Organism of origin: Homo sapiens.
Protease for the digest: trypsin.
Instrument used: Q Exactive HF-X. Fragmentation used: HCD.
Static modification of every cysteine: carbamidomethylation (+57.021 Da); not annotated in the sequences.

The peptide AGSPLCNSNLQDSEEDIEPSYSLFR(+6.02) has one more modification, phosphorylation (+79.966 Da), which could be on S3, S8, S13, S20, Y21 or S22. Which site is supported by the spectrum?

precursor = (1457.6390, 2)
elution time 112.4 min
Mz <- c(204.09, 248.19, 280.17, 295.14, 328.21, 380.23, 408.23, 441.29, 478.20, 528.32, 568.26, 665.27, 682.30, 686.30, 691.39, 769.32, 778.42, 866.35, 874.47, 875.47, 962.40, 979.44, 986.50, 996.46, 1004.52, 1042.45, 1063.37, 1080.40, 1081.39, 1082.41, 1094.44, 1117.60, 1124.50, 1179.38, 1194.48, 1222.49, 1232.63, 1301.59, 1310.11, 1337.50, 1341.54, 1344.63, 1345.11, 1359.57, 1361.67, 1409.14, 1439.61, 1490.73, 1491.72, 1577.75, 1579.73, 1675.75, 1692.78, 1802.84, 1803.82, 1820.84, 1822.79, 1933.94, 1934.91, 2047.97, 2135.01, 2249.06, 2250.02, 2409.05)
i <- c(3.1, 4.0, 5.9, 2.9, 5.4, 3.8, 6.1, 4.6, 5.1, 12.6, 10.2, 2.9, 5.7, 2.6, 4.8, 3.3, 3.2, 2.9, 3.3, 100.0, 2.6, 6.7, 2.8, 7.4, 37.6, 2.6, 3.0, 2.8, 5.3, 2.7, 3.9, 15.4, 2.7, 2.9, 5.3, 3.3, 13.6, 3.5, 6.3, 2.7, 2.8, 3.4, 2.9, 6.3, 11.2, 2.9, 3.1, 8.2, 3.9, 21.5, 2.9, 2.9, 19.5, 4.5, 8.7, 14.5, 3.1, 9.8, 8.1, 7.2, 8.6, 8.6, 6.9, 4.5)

Ion(s) y22 2+ at 1310.11, y18 at 2135.01 and y19 at 2249.06: match for S3, no match for S8. Ion evidence (y13 at 1577.75, y14 at 1692.78 and y15 at 1820.84) fits S3, not S13. Ion evidence (y7 at 875.47, y8 at 1004.52 and y13 at 1577.75) fits S3, not S20. Result: site S3, AGS(+79.97)PLCNSNLQDSEEDIEPSYSLFR(+6.02).

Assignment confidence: 0.99
Peak labels:
ion	m/z
y7	875.47
y8	1004.52
y13	1577.75
y14	1692.78
y9	1117.60
y15	1820.84
y10	1232.63
y4	528.32
y11	1361.67
b6-H3PO4	568.26
y16	1933.94
y15-NH3	1803.82
y19	2249.06
y18	2135.01
y12	1490.73
b10-H3PO4	996.46
y17	2047.97
y22 2+	1310.11
b5-H3PO4	408.23
b7-H3PO4	682.30
y2	328.21
y5	691.39
y3	441.29
y20	2409.05
y15-H2O	1802.84
b10	1094.44
y22-NH3 2+	1301.59
y11-NH3	1344.63
b11	1222.49
b8-H3PO4	769.32
y6	778.42
b4-H3PO4	295.14
y14-NH3	1675.75
y8-H2O	986.50
b12	1337.50
b11-H3PO4	1124.50
int. PLCNSN	686.30